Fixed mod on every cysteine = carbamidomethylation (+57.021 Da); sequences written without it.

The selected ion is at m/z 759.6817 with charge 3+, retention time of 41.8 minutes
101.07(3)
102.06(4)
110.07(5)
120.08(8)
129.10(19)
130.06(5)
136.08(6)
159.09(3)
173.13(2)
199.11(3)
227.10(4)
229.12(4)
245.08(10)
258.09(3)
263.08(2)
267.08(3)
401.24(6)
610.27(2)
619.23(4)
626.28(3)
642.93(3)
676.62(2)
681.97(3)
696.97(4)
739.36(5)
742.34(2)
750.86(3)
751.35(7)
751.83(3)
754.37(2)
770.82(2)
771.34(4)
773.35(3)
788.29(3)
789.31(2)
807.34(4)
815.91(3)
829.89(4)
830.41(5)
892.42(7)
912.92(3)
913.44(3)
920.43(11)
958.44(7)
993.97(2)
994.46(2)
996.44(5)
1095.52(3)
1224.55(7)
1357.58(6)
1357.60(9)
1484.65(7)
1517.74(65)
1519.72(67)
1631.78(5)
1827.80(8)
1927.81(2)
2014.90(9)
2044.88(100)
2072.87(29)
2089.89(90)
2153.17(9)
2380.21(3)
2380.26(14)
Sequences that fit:
- VGTKCCTLPEDQRLPCVED | 90%
PTMs: only the fixed ones
Calculated mass: 2276.0235 Da
Mass error: -0.1 ppm
Share of listed intensity explained: 15%
Cleavages seen: 6 of 18
Residues the ladder does not order: V1-T7, P9-R13, P15-C16, E18-D19
Peak identities:
* 129.10 = a2
* 920.43 = b8
* 245.08 = y2-18
* 2014.90 = b17
* 1357.60 = y11
* 892.42 = a8
* 958.44 = b16^2
* 102.06 = E immonium
* 829.89 = b14^2
* 807.34 = b7
* 619.23 = y5
* 773.35 = b13^2
* 101.07 = Q immonium
* 263.08 = y2

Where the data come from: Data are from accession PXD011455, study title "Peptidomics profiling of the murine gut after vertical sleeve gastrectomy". Species of origin: Mus musculus. Sample conditions: extract: 80% acetonitrile supernatant, HLB solid phase extraction, reduced and alkylated peptides. Undigested sample; no protease applied. The spectra were recorded on Q Exactive.